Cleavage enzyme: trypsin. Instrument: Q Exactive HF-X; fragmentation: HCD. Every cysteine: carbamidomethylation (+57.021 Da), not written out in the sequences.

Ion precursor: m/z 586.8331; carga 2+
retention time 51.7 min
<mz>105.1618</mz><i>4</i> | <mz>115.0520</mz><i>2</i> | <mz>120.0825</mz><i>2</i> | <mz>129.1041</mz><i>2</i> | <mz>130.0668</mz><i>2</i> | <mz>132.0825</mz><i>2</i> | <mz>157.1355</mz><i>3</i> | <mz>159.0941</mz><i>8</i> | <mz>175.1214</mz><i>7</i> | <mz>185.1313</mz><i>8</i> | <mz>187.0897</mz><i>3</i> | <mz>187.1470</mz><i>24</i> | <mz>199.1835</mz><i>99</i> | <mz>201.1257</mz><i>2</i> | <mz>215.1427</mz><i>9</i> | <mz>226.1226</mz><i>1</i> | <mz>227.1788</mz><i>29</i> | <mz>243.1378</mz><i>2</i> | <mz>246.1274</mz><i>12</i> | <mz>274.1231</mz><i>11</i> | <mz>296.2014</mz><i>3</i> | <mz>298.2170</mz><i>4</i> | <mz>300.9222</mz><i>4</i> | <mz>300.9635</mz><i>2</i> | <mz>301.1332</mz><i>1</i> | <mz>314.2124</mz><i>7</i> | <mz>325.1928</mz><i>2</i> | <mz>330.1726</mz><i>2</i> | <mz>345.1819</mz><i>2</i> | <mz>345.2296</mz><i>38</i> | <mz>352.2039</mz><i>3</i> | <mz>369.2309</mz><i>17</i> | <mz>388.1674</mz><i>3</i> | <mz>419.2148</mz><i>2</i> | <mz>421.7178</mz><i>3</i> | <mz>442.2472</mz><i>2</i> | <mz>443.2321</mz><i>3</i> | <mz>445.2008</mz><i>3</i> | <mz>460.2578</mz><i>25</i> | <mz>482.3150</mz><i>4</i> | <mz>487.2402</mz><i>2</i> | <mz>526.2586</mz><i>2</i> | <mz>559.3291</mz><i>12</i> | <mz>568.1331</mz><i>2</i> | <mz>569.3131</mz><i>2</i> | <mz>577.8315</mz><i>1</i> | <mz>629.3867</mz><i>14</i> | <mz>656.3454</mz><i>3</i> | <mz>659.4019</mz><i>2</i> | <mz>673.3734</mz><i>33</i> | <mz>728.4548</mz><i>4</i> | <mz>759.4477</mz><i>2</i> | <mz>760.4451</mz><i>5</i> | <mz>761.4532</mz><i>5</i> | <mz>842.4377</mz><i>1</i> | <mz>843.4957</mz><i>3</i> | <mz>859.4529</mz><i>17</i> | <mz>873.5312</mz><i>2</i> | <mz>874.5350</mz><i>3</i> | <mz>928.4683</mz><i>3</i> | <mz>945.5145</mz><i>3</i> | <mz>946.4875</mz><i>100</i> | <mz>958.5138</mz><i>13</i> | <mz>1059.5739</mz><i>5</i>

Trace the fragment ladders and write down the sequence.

The precursor ion (m/z 586.8331, charge 2+) has a neutral mass of 1171.652 Da.

y ions in order from the C-terminus, measured from water plus a proton (19.018):
y1 175.1214: +156.1036 = R
y3 369.2309: +194.1095 = maybe P + P
y4 482.3150: +113.0841 = L/I
y5 629.3867: +147.0717 = F
y6 728.4548: +99.0681 = V
y7 843.4957: +115.0409 = D
y8 958.5138: +115.0181 = D
Going from the last y ion to the whole peptide (MH+): 214.15 = possibly L/I + T (order not shown)

b ladder, starting at 1.007 for a proton, read from the N-terminus:
b2 215.1427: +214.1354 = possibly L/I + T (order not shown)
b3 330.1726: +115.0299 = D
b4 445.2008: +115.0282 = D

Result: {214.1354}DDVFL{194.1095}R, incomplete where a mass is shown. Mass does not tell L from I, so L stands for either.

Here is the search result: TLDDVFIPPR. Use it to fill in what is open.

The gap of 214.1354 is TL, calculated 214.132.
The gap of 194.1095 is PP, calculated 194.106.
The whole peptide comes to 1171.624 Da, against 1171.652 measured.

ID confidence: strong
Matched peaks: imm. F (120.0825), y1+ (175.1214), a2+ (187.1470), b2+ (215.1427), b3+ (330.1726), y3-NH3+ (352.2039), y3+ (369.2309), b4+ (445.2008), y4+ (482.3150), b5-H2O+ (526.2586), y5+ (629.3867), y6+ (728.4548), y7+ (843.4957), y8+ (958.5138)